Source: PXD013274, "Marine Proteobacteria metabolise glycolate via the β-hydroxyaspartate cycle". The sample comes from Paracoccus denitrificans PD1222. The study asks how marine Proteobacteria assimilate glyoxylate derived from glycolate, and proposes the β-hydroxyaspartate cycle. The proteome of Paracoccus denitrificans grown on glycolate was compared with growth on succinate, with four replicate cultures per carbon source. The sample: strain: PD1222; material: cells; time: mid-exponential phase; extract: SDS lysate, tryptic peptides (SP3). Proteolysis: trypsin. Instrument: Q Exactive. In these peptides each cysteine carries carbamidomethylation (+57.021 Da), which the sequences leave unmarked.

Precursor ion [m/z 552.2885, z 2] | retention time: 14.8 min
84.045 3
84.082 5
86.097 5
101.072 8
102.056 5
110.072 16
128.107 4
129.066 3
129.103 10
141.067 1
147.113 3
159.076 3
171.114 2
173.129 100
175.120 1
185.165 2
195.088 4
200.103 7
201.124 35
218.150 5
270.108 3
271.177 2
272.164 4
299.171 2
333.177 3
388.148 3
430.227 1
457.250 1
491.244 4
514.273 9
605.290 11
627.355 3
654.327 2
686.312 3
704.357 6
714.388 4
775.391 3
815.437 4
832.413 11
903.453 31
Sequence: TVAGAVNSADAK
Reliability: very strong
Next best: none found
Elemental formula: C45H78N14O18
Calculated mass: 1102.5619 Da
Precursor mass error: +0.5 ppm
Explained intensity: 78%
Backbone bonds with an ion: 9 of 11
Source protein: Alpha/beta hydrolase (Pden_0478, A1AZ96)
Position in protein: 338-349
Species: Paracoccus denitrificans
Order not fixed by the main ion series: T1-V2, S8-A9
Ion assignments: 147.113 [y1]; 218.150 [y2]; 333.177 [y3]; 491.244 [y5]; 605.290 [y6]; 704.357 [y7]; 775.391 [y8]; 832.413 [y9]; 903.453 [y10]; 201.124 [b2]; 272.164 [b3]; 129.103 [y1-H2O]; 173.129 [a2]; 101.072 [internal AG-CO]; 129.066 [internal AG]; 141.067 [internal SA-H2O]; 159.076 [internal SA]; 171.114 [internal VA]; 200.103 [internal AGA]; 299.171 [internal VAGA]; 388.148 [internal NSAD]; 84.082 [imm K-NH3]